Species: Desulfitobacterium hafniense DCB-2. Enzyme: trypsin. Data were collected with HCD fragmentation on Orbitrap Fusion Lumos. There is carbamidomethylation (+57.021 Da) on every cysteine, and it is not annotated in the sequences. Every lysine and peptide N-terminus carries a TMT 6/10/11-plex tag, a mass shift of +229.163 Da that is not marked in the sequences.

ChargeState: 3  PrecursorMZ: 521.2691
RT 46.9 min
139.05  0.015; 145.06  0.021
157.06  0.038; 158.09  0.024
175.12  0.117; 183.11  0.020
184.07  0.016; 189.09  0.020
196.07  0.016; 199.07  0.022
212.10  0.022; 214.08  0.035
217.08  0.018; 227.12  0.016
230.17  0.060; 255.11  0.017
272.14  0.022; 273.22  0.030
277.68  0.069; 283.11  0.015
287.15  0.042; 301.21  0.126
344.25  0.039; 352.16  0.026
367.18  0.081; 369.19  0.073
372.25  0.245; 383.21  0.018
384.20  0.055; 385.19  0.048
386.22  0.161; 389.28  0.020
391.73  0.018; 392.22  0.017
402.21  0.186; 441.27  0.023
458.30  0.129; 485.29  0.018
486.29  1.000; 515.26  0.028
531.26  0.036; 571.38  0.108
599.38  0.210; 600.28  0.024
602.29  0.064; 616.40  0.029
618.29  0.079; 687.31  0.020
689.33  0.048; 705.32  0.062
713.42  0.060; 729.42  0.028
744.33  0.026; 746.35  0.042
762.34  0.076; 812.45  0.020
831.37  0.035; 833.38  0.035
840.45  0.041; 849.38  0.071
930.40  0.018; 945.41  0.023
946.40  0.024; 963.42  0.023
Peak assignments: 175.12 = y1; 402.21 = y3; 531.26 = y4; 618.29 = y5; 705.32 = y6; 762.34 = y7; 849.38 = y8; 963.42 = y9; 301.21 = b1; 372.25 = b2; 486.29 = b3; 599.38 = b4; 713.42 = b5; 158.09 = y1-NH3; 272.14 = y2-NH3; 384.20 = y3-H2O; 385.19 = y3-NH3; 600.28 = y5-H2O; 687.31 = y6-H2O; 744.33 = y7-H2O; 831.37 = y8-H2O; 945.41 = y9-H2O; 946.40 = y9-NH3; 840.45 = b7-NH3; 273.22 = a1; 344.25 = a2; 458.30 = a3; 571.38 = a4; 515.26 = precursor-H2O^3; 145.06 = internal SG; 189.09 = internal SE-CO; 199.07 = internal SE-H2O; 217.08 = internal SE; 230.17 = whole tag
Candidates, best first:
  AANINSGSSEP(ox)NR - moderate, 75%